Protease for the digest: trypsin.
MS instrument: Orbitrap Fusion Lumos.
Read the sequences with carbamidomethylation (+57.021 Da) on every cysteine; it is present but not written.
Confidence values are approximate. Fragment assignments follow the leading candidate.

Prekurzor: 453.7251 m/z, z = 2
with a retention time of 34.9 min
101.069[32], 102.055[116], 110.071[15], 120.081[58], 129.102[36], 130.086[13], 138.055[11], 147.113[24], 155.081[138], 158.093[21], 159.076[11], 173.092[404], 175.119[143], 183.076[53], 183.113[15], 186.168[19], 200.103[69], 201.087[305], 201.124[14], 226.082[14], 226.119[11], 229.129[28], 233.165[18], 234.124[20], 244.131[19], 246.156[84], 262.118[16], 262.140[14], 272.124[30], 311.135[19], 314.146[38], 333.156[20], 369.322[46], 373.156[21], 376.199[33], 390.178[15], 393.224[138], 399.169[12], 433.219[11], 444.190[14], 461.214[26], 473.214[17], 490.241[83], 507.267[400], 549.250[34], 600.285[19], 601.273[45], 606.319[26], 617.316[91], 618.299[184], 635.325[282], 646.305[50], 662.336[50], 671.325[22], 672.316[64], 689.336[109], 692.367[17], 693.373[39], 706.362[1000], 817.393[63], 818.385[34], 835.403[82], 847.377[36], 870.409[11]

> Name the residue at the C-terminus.
The residue is arginine (R).

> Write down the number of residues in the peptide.
It has 8 residues.

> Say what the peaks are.
y1 at 175.119, y2 at 246.156, y3 at 393.224, y4 at 507.267, y5 at 635.325, y6 at 706.362, y7 at 835.403, b2 at 201.087, b3 at 272.124, y1-NH3 at 158.093, y2-NH3 at 229.129, y3-NH3 at 376.199, y4-NH3 at 490.241, y5-NH3 at 618.299, y6-NH3 at 689.336, y7-H2O at 817.393, y7-NH3 at 818.385, b2-H2O at 183.076, a2 at 173.092, a3 at 244.131, int AQ at 200.103, int NF-CO at 234.124, int NF at 262.118, int AQN at 314.146, int NFA at 333.156, int QNF at 390.178, int AQNF at 461.214, imm. E at 102.055, imm. F at 120.081

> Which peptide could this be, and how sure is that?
{"AEAQNFAR": 0.99}

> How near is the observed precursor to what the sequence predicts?
The expected m/z is 453.7250, making the error +0.1 ppm.

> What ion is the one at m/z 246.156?
m/z: 246.156 | Ion: y2 | Description: the last 2 residues (AR), charge 1+

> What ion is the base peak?
At m/z 706.362 the ion is y6, which denotes the last 6 residues (AQNFAR), charge 1+.